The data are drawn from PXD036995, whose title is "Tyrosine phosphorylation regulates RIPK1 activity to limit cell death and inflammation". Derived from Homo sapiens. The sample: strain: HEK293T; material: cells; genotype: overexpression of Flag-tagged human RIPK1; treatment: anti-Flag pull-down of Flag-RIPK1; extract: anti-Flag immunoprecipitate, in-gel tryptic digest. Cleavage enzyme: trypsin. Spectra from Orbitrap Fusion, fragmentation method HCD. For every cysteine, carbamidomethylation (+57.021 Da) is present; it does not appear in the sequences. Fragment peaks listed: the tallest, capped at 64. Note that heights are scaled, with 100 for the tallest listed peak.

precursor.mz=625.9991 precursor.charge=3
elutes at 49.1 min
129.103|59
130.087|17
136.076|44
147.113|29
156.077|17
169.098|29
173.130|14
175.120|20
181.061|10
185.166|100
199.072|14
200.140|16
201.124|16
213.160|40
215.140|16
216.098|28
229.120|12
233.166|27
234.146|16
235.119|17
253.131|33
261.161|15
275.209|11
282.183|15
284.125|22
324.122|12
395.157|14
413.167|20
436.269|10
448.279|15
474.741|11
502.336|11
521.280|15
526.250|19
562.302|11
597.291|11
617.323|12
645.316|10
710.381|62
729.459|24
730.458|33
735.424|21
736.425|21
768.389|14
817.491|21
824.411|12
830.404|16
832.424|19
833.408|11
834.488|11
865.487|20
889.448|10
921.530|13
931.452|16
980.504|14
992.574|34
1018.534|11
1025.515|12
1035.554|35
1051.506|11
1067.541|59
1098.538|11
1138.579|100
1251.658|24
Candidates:
* VLEDPAIASDESFGAVKK, 99%
PTMs: none | Molecular formula: C83H134N20O29 | Calculated mass: 1874.9626 Da | Explained intensity: 44% | Bonds covered: 10 of 17 | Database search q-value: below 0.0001 | From protein: NAD kinase (NADK, O95544) | Location: 142-159 | Order not shown by the fragments: V1-L2, E3-D4, P5-A6, E11-F13, G14-V16
Interpreted peaks:
129.103|59 = y1-H2O
130.087|17 = y1-NH3
136.076|44 = ?
147.113|29 = y1
156.077|17 = ?
169.098|29 = ?
173.130|14 = ?
175.120|20 = ?
181.061|10 = ?
185.166|100 = a2
199.072|14 = ?
200.140|16 = ?
201.124|16 = ?
213.160|40 = b2
215.140|16 = ?
216.098|28 = ?
229.120|12 = ?
233.166|27 = ?
234.146|16 = ?
235.119|17 = ?
253.131|33 = ?
261.161|15 = ?
275.209|11 = y2
282.183|15 = internal PAI
284.125|22 = internal DPA
324.122|12 = ?
395.157|14 = ?
413.167|20 = internal EDPA
436.269|10 = ?
448.279|15 = ?
474.741|11 = ?
502.336|11 = y5
521.280|15 = ?
526.250|19 = ?
562.302|11 = ?
597.291|11 = ?
617.323|12 = y12-H2O^2+
645.316|10 = ?
710.381|62 = y14^2+
729.459|24 = ?
730.458|33 = ?
735.424|21 = ?
736.425|21 = ?
768.389|14 = ?
817.491|21 = ?
824.411|12 = ?
830.404|16 = ?
832.424|19 = y16^2+
833.408|11 = ?
834.488|11 = ?
865.487|20 = y8
889.448|10 = ?
921.530|13 = ?
931.452|16 = ?
980.504|14 = y9
992.574|34 = ?
1018.534|11 = ?
1025.515|12 = ?
1035.554|35 = ?
1051.506|11 = ?
1067.541|59 = y10
1098.538|11 = ?
1138.579|100 = y11
1251.658|24 = y12